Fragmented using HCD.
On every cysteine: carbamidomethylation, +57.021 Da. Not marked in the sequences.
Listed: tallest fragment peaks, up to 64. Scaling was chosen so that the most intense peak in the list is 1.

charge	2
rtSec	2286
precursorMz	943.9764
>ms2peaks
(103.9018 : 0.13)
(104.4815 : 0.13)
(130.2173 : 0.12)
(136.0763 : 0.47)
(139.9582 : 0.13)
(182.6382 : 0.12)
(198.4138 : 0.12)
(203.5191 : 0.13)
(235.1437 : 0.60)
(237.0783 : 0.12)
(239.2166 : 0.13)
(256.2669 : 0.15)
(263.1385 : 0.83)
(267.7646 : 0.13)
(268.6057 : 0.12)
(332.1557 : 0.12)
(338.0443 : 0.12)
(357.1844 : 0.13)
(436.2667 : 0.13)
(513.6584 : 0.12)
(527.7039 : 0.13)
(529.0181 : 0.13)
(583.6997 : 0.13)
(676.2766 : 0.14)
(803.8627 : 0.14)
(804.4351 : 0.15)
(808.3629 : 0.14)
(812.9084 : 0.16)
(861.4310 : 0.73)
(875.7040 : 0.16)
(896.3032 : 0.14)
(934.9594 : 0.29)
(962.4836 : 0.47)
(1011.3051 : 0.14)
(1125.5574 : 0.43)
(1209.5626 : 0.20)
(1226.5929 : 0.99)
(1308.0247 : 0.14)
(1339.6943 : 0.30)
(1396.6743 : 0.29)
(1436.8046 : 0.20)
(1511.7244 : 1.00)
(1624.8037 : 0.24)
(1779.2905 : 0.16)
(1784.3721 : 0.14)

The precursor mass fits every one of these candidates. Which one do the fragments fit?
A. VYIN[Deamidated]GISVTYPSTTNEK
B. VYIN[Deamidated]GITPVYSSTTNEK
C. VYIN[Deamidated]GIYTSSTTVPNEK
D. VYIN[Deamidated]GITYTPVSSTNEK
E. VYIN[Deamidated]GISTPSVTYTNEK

D, namely VYIN[Deamidated]GITYTPVSSTNEK.

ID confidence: confident
Annotation: 136.08 (immonium Y); 235.14 (a2); 263.14 (b2); 812.91 (y15²⁺); 861.43 (y8); 934.96 (precursor-H2O²⁺); 962.48 (y9); 1125.56 (y10); 1209.56 (y11-NH3); 1226.59 (y11); 1339.69 (y12); 1396.67 (b13); 1511.72 (y14); 1624.80 (y15)